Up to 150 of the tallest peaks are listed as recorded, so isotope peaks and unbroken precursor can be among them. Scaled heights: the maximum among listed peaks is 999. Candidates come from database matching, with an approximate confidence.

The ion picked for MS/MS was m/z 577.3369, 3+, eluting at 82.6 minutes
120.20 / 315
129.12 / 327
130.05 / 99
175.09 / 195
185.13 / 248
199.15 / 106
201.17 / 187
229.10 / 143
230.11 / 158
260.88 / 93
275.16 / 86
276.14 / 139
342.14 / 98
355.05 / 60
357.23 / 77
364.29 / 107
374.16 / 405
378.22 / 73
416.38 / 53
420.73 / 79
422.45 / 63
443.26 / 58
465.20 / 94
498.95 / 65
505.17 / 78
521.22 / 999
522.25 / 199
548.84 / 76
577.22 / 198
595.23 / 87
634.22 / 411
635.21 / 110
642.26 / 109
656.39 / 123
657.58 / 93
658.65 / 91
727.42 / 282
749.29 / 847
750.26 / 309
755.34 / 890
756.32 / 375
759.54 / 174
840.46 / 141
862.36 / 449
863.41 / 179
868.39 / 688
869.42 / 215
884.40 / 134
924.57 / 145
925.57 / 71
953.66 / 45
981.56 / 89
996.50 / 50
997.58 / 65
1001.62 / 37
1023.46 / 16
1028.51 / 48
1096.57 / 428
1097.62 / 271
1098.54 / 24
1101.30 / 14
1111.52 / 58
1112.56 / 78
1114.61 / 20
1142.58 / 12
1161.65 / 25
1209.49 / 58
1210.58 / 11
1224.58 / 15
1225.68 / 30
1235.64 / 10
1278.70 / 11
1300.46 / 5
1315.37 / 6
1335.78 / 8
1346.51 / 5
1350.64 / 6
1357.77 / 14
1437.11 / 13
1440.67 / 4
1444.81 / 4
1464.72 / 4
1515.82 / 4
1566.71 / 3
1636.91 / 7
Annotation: y1+ +R = 175.09, y3+ +AQ = 374.16, y4+ +F = 521.22, y5+ +I = 634.22, y6+ +D = 749.29, y7+ +L = 862.36, y13++ = 759.54, b6+ = 642.26, b7+ +L = 755.34, b7++ = 378.22, b8+ +I = 868.39, b9+ +L = 981.56, b10+ +D = 1096.57, b10++ = 548.84, b11+ +I = 1209.49, y3-NH3+ = 357.23, a2+ = 185.13, a8+ = 840.46, Imm-F = 120.20, y4+ M+1 = 522.25, y5+ M+1 = 635.21, y6+ M+1 = 750.26, b7+ M+1 = 756.32, y7+ M+1 = 863.41, b8+ M+1 = 869.42, b10+ M+1 = 1097.62, b11+ M+1 = 1210.58
Candidate peptides:
- VIDRTGLILDIFAQR (0.99)
Modifications: none; Chemical formula: C78H132N22O22; Share of listed intensity explained: 68%; Bond coverage: 9 of 14; Residues the ladder does not order: V1-I2, D3-G6, A13-Q14

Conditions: Digestion was done with trypsin. The peptide ions were fragmented by HCD; the mass spectrometer was Orbitrap Fusion. Expect fragment mass errors of up to 0.5 m/z.